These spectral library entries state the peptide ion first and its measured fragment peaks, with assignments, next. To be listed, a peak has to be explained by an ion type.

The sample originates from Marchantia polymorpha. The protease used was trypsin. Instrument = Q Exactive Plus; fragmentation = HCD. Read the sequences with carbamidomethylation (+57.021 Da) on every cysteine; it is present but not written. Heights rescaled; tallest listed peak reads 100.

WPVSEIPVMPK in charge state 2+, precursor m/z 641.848
	[104.053] 8 = imm(M)
	[129.102] 28 = y1-H2O
	[130.086] 8 = y1-NH3
	[147.113] 26 = y1
	[159.091] 72 = imm(W)
	[226.155] 16 = y2-H2O
	[244.165] 100 = y2
	[256.145] 17 = a2
	[284.136] 14 = b2
	[328.168] 12 = internal-PVM
	[340.186] 13 = internal-EIP
	[375.204] 19 = y3
	[383.206] 20 = b3
	[413.202] 12 = internal-PVSE
	[526.286] 18 = internal-PVSEI
	[548.806] 43 = y10++
	[571.326] 70 = y5
	[633.327] 18 = precursor-NH3++
	[684.408] 18 = y6
	[712.365] 11 = b6
	[813.451] 11 = y7
	[900.484] 79 = y8
	[999.551] 37 = y9
	[1096.604] 50 = y10
Confidence: 0.99

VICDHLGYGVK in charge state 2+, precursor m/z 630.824
	[110.071] 8 = imm(H)
	[129.102] 35 = y1-H2O
	[130.086] 20 = y1-NH3
	[133.043] 24 = imm(C(cam))
	[136.075] 38 = imm(Y)
	[147.112] 32 = y1
	[185.164] 100 = a2
	[213.159] 25 = b2
	[246.181] 6 = y2
	[276.063] 6 = internal-CD
	[303.202] 9 = y3
	[373.189] 5 = b3
	[387.219] 6 = y7++
	[413.122] 5 = internal-CDH
	[466.265] 4 = y4
	[515.743] 7 = y9-H2O++
	[516.234] 7 = y9-NH3++
	[523.287] 23 = y5
	[524.746] 63 = y9++
	[526.209] 6 = internal-ICDH
	[581.289] 47 = y10++
	[597.281] 6 = a5
	[625.275] 8 = b5
	[636.371] 19 = y6
	[738.355] 8 = b6
	[773.429] 24 = y7
	[795.379] 4 = b7
	[888.456] 25 = y8
	[1015.468] 14 = b9
	[1030.477] 8 = y9-H2O
	[1048.486] 84 = y9
	[1086.537] 5 = a10
	[1114.526] 5 = b10
Confidence: 0.99